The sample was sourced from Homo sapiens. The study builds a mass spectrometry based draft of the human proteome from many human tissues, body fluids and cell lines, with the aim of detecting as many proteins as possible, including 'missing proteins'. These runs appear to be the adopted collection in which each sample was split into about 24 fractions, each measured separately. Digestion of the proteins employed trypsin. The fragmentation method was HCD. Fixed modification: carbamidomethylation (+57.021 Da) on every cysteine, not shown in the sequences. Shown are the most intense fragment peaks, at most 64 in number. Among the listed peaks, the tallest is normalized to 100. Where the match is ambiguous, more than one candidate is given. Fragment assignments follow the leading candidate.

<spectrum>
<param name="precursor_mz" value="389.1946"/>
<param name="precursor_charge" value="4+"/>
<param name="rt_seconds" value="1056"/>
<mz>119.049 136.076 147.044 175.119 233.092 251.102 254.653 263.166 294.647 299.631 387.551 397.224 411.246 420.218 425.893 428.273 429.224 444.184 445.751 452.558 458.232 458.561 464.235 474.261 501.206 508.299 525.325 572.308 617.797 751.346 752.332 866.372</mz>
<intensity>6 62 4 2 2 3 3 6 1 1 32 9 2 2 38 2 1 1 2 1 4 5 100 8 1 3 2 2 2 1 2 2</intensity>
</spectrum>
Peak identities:
175.119 → y1
428.273 → y3
525.325 → y4
263.166 → y4++
397.224 → y7++
445.751 → y8++
474.261 → y9++
387.551 → y11+++
425.893 → y12+++
464.235 → y13+++
411.246 → y3-NH3
508.299 → y4-NH3
254.653 → y4-NH3++
572.308 → y11-NH3++
251.102 → a2
444.184 → int DDGR
136.076 → imm(Y)
Match: YDDGRGPPGNPPRR - very high, 99%
Mods: none
Calculated mass: 1552.7495 Da
Precursor mass error: -0.1 ppm
Share of listed intensity explained: 89%
Bonds covered: 9 of 13
Protein match: Selenoprotein K (SELENOK, Q9Y6D0)
Species: Homo sapiens
Precursor neutral mass: 1552.749 Da
Order not shown by the fragments: G4-R5, P8-N10, P12-R13